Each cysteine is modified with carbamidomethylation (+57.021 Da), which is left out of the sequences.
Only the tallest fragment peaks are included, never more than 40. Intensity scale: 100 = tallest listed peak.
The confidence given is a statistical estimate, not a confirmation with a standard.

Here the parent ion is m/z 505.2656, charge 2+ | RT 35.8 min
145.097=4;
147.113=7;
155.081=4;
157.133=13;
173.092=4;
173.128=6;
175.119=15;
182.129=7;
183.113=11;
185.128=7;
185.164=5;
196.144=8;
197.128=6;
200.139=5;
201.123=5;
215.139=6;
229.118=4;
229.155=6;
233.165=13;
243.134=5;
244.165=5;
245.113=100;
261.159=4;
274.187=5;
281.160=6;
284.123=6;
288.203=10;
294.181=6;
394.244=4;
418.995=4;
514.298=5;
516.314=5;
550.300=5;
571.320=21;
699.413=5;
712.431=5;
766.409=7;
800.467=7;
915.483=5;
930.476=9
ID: ATDSVELFK [toss-up, 40%]; or something unlisted [toss-up, 60%]
Neutral mass: 1008.517 Da
Fragment ions: 145.097: a2, 147.113: y1, 155.081: b2-H2O, 173.092: b2, 294.181: y2

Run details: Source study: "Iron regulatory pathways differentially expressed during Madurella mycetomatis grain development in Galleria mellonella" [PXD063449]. The material is from Madurella mycetomatis. Experimental condition: strain: MM55; material: mycelia; treatment: iron limitation; time: 7 days; medium: iron-deplete yeast nitrogen base with glucose and glutamine, pH 6.5; extract: SDS lysate, FASP tryptic digest. Digestion enzyme: trypsin. Fragmentation: HCD; instrument: Q Exactive.